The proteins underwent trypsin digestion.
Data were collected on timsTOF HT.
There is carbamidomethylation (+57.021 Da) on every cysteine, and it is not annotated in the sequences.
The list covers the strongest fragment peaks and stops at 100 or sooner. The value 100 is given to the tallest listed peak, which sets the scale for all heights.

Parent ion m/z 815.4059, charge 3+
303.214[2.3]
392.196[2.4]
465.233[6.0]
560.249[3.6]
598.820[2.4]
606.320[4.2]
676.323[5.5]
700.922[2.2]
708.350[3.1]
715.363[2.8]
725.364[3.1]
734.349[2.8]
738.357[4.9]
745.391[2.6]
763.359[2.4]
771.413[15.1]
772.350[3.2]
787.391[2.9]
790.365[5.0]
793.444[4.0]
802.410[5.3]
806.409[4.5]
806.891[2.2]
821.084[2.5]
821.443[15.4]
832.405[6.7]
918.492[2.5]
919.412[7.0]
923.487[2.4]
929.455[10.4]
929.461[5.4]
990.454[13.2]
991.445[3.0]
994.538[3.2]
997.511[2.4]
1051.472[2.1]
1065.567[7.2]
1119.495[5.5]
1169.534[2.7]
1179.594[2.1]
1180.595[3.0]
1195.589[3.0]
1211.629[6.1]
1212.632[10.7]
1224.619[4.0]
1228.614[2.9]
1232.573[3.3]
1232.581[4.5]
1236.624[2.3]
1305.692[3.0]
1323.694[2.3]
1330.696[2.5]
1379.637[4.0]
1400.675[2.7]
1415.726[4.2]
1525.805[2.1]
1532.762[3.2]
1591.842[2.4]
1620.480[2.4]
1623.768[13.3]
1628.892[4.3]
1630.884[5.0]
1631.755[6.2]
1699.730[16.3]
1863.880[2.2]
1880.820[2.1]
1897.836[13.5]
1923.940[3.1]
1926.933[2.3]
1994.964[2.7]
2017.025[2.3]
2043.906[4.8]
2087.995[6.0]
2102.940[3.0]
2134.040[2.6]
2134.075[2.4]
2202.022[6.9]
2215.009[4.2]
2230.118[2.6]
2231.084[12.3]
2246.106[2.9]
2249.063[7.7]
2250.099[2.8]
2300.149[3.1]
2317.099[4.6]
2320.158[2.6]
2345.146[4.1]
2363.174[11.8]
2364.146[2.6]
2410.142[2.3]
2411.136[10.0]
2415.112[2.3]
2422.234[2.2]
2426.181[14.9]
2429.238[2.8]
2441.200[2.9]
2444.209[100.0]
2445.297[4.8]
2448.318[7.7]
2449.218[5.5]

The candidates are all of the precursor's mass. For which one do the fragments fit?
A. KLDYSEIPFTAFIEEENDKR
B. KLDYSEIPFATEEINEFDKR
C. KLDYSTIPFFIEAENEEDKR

The peptide is KLDYSTIPFFIEAENEEDKR (C).

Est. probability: 99%
Assignments:
303.214 → y2
392.196 → int(PFF)
465.233 → int(YSTI)
560.249 → y9^2
676.323 → y5
708.350 → b6
772.350 → y6-H2O
790.365 → y6
793.444 → a7
821.443 → b7
918.492 → b8
919.412 → y7
990.454 → y8
1065.567 → b9
1119.495 → y9
1195.589 → b10-NH3
1212.632 → b10
1232.573 → y10
1379.637 → y11
1525.805 → b13
1623.768 → y13
2087.995 → y17
2444.209 → prec